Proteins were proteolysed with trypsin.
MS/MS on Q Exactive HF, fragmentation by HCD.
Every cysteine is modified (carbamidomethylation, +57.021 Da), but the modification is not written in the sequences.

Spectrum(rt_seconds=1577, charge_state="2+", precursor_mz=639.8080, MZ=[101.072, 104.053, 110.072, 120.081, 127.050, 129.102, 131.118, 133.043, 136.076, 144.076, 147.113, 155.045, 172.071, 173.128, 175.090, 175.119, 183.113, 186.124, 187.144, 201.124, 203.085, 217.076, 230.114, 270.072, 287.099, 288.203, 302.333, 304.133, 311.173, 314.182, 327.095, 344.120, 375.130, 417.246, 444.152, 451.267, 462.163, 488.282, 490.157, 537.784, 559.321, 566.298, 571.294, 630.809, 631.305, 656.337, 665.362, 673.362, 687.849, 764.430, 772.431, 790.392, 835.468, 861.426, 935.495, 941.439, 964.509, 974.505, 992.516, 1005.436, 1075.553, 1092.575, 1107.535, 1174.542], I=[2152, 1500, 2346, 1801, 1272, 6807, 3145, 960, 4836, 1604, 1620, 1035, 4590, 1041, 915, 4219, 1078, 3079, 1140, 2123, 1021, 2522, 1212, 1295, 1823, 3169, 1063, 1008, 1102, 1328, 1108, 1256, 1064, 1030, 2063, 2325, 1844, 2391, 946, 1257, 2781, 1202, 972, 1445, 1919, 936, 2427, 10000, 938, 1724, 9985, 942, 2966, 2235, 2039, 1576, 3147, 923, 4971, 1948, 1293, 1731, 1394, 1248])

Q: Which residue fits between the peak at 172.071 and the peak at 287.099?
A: The distance between the peaks is 115.028, which fits the residue mass of aspartate (D), 115.027.

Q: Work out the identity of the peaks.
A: 175.119 y1, 288.203 y2, 417.246 y3, 488.282 y4, 559.321 y5, 673.362 y6, 772.431 y7, 935.495 y8, 992.516 y9, 1107.535 y10, 172.071 b2, 287.099 b3, 344.120 b4, 656.337 y6-NH3, 974.505 y9-H2O, 155.045 b2-NH3, 270.072 b3-NH3, 327.095 b4-NH3, 490.157 b5-NH3, 144.076 a2, 136.076 imm Y

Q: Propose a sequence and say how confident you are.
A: NGDGYVNAAELR [almost certain]

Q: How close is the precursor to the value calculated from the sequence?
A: The m/z calculates to 639.8073, so the error is +1.1 ppm.

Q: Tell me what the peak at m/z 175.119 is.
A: m/z 175.119 is labelled y1, which refers to the last residue (R), charge 1+.